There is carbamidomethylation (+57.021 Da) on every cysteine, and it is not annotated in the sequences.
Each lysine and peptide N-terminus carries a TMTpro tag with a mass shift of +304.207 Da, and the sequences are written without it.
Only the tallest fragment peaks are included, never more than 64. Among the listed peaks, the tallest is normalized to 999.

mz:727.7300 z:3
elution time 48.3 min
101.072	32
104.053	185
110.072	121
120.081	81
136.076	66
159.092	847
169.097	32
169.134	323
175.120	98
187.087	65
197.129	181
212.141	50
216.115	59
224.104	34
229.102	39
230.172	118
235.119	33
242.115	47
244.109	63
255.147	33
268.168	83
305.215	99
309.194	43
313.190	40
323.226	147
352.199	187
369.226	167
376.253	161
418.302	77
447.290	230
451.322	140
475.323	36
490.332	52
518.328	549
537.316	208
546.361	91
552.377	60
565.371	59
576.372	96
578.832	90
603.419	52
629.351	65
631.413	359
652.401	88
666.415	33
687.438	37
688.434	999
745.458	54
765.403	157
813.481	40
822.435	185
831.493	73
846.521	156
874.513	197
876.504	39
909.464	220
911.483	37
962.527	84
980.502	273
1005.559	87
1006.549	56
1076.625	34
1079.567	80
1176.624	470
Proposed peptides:
1. AAAIGWMPVASGPMPAPPR: secure, 99%
PTMs: only the fixed ones
Elemental formula: C93[13C]7H158N24[15N]2O24S2
Precursor mass error: +5.6 ppm
Bonds covered: 15 of 18
Protein's organism: Mus musculus
Stretches of unproven order: P13-M14, P15-A16
Labelled peaks: 104.053 -> imm. M, 159.092 -> imm. W, 169.097 -> int(PA), 169.134 -> int(PV-CO), 175.120 -> y(1), 197.129 -> int(PV), 216.115 -> int(GW-CO), 224.104 -> int(SGP-H2O), 229.102 -> int(MP), 242.115 -> int(SGP), 244.109 -> int(GW), 255.147 -> y(2)-NH3, 268.168 -> int(PVA), 305.215 -> whole tag, 313.190 -> int(AAIG), 352.199 -> y(3)-NH3, 369.226 -> y(3), 376.253 -> b(1), 447.290 -> b(2), 490.332 -> a(3), 518.328 -> b(3), 537.316 -> y(5), 603.419 -> a(4), 631.413 -> b(4), 688.434 -> b(5), 765.403 -> y(7), 822.435 -> y(8), 846.521 -> a(6), 874.513 -> b(6), 909.464 -> y(9), 980.502 -> y(10), 1005.559 -> b(7), 1079.567 -> y(11), 1176.624 -> y(12)

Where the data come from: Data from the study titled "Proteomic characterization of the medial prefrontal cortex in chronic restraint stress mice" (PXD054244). Sample from Mus musculus. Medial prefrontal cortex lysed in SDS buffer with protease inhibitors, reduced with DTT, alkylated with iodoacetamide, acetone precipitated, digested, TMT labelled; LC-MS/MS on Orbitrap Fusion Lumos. Sample conditions: material: medial prefrontal cortex. Digestion was done with trypsin. Instrument used: Orbitrap Fusion Lumos.